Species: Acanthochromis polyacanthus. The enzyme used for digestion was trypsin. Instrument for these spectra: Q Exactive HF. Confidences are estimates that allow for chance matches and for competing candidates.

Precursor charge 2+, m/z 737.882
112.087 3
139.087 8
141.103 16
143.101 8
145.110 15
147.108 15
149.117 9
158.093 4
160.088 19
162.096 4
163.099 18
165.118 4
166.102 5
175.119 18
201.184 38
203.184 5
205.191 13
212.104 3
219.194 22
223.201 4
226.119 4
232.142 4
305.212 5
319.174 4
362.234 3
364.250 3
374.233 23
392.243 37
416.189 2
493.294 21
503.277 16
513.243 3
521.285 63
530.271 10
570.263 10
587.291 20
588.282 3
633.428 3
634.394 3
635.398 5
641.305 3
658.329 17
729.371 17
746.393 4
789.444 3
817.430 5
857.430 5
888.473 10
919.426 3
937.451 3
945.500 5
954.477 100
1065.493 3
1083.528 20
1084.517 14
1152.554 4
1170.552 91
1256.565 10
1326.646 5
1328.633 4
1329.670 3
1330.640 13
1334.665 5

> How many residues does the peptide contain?
12 amino acid residues.

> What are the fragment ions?
175.119: y1 | 232.142: y2 | 319.174: y3 | 530.271: y5 | 587.291: y6 | 658.329: y7 | 729.371: y8 | 857.430: y9 | 954.477: y10 | 1083.528: y11 | 392.243: b1 | 521.285: b2 | 746.393: b4 | 817.430: b5 | 888.473: b6 | 945.500: b7 | 158.093: y1-NH3 | 416.189: y4-NH3 | 513.243: y5-NH3 | 570.263: y6-NH3 | 641.305: y7-NH3 | 937.451: y10-NH3 | 1065.493: y11-H2O | 503.277: b2-H2O | 364.250: a1 | 493.294: a2 | 789.444: a5 | 212.104: internal-PN | 226.119: internal-PQ | 112.087: R-NH3 immonium | 305.212: intact tag

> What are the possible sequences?
(+304.21)-SEPQAAGPNSGR
Confidence: secure, 99%
Other candidates: n/a

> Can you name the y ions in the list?
y1, y2, y3, y5, y6, y7, y8, y9, y10 and y11.

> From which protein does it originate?
small monomeric GTPase (A0A3Q1FNP6), residues 185 to 196.

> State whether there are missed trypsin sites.
No, none.